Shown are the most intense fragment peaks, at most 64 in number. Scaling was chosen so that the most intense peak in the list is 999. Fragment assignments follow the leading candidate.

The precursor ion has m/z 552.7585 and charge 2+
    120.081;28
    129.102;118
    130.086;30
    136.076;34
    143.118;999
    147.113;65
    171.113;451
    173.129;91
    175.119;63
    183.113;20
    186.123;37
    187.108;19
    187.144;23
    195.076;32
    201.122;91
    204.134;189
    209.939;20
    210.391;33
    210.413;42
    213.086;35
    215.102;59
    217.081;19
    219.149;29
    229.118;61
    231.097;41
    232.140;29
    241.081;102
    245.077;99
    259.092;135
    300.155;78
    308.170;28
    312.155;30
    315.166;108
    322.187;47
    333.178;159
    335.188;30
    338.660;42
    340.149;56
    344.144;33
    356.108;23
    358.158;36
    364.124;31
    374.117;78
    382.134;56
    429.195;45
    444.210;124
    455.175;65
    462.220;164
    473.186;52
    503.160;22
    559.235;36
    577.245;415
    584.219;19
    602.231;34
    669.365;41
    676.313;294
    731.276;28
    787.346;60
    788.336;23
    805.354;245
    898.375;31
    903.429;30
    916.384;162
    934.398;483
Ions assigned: [(147.113, "y1"), (204.134, "y2"), (333.178, "y3"), (462.220, "y4"), (577.245, "y5"), (676.313, "y6"), (338.660, "y6(2+)"), (805.354, "y7"), (934.398, "y8"), (171.113, "b2"), (300.155, "b3"), (429.195, "b4"), (129.102, "y1-H2O"), (130.086, "y1-NH3"), (186.123, "y2-H2O"), (187.108, "y2-NH3"), (315.166, "y3-H2O"), (444.210, "y4-H2O"), (559.235, "y5-H2O"), (787.346, "y7-H2O"), (788.336, "y7-NH3"), (916.384, "y8-H2O"), (143.118, "a2"), (201.122, "internal-VE-CO"), (215.102, "internal-VD"), (217.081, "internal-DE-CO"), (229.118, "internal-VE"), (231.097, "internal-EE-CO"), (241.081, "internal-EE-H2O"), (245.077, "internal-DE"), (259.092, "internal-EE"), (340.149, "internal-VEE-H2O"), (344.144, "internal-EVD"), (356.108, "internal-DEE-H2O"), (358.158, "internal-VEE"), (374.117, "internal-DEE"), (473.186, "internal-EEVD")]
Candidates, best first:
#1 AVEEVDEEGK (confidence 99%)
Elemental formula: C45H73N11O21
Monoisotopic mass: 1103.4982 Da
Precursor mass error: +3.8 ppm
Share of listed intensity explained: 84%
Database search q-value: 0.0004
Protein: Prelamin-A/C (LMNA, P02545)
Residues: 441-450
Organism: Homo sapiens
Measured neutral mass: 1103.502 Da
Specificity: one end was not made by the enzyme
Order not shown by the fragments: A1-V2

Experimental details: The sample was taken from Homo sapiens. Proteins were cut into peptides with trypsin. Fragmentation by HCD; spectra measured on Q Exactive HF.